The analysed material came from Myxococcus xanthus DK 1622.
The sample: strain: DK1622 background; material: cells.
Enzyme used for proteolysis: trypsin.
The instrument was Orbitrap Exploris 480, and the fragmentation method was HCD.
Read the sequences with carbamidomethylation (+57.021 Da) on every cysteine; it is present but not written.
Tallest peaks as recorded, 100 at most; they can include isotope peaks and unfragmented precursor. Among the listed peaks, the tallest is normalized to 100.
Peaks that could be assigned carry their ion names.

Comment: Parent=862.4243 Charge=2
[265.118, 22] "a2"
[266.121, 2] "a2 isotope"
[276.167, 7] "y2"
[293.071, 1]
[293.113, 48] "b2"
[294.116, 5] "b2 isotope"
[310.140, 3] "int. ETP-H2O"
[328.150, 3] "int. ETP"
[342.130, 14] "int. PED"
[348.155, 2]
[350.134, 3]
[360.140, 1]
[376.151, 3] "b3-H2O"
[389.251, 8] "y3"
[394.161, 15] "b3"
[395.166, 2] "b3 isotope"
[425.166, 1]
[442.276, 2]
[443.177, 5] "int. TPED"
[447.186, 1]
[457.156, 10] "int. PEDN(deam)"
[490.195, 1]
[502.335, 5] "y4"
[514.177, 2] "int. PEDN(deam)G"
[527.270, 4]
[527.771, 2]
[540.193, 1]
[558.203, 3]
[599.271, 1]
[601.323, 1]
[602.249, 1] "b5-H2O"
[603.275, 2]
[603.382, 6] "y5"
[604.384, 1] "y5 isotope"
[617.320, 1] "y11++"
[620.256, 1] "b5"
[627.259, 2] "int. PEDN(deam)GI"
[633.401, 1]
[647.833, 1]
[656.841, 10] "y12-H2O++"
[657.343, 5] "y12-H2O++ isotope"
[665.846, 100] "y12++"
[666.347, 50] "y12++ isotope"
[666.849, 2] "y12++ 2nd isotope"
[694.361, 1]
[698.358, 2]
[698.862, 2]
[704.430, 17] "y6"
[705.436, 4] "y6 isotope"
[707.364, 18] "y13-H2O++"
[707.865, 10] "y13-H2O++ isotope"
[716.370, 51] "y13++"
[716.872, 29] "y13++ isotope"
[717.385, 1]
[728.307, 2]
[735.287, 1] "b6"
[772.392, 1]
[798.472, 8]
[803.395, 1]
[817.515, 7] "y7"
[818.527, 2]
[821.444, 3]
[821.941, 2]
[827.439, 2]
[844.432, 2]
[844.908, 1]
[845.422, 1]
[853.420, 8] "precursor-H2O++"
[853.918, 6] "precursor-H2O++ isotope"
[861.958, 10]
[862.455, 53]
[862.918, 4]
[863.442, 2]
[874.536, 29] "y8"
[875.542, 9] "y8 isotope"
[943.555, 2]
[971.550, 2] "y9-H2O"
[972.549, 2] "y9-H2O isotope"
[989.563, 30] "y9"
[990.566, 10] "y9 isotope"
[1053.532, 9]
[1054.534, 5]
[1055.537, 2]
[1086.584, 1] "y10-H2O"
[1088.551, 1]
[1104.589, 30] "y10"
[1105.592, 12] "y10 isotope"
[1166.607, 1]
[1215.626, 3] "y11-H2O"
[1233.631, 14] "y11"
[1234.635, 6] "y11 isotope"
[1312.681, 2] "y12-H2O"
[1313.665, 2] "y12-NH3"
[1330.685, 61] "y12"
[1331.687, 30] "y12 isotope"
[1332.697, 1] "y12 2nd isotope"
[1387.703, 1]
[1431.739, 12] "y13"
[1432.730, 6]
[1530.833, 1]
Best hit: YETPEDN(deam)GITTLLTR, 99%
Intensity explained: 82%
Bond coverage: 12 of 14
Species: Myxococcus xanthus
Observed mass: 1722.834 Da
Residues whose order the peaks leave open: Y1-E2, T14-R15